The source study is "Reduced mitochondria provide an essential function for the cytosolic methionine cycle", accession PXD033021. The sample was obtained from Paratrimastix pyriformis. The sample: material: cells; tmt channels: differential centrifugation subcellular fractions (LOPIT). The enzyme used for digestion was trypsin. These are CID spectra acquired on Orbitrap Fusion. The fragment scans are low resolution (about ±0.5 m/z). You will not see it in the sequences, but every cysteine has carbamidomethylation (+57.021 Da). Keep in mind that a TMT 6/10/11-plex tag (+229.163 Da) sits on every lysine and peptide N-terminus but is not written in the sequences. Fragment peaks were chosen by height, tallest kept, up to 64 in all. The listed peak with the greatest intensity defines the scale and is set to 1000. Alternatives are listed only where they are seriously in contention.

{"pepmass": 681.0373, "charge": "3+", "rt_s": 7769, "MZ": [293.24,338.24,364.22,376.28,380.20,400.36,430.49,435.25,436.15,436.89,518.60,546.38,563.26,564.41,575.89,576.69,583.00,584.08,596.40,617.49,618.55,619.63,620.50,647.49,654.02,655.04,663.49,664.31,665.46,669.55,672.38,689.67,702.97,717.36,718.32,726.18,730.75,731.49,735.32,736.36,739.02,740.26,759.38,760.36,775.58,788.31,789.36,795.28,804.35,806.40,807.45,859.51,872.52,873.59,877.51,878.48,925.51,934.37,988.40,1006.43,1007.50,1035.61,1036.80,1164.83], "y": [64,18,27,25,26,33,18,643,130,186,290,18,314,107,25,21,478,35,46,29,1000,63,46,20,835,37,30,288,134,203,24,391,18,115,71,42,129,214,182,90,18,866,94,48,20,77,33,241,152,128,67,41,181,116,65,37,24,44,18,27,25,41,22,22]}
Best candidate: GIPVYLYEAAATQPYR (prob. 99%)
Mods: only the fixed ones | Chemical formula: C93[13C]4H146N21[15N]O26 | Theoretical neutral mass: 2040.0883 Da | Precursor mass error: +0.9 ppm | Backbone bonds with an ion: 12 of 15 | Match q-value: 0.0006 | Protein: Formimidoyltransferase-cyclodeaminase (PAPYR_10839, A0ABQ8U6W1) | Position in protein: 120-135 | Protein's organism: Paratrimastix pyriformis | Order taken from the database: G1-I2, P3-V4, Y15-R16
Fragment assignments: 618.55 [b9++]; 740.26 [b12++]; 654.02 [b10++]; 435.25 [y3]; 583.00 [b8++]; 689.67 [b11++]; 563.26 [y4]; 664.31 [y5]; 436.89 [b6++]; 735.32 [y6]; 872.52 [b6]; 804.35 [b13++]; 665.46 [y5 M+1]; 436.15 [y3 M+1]; 806.40 [y7]; 873.59 [b6 M+1]; 717.36 [y6-H2O]; 564.41 [y4 M+1]; 759.38 [b5]; 736.36 [y6 M+1]; 788.31 [y7-H2O]; 807.45 [y7 M+1]; 877.51 [y8]; 760.36 [b5 M+1]; 596.40 [b4]; 1035.61 [b7]; 878.48 [y8 M+1]; 400.36 [b2]; 1006.43 [y9]; 1036.80 [b7 M+1]; 338.24 [y2]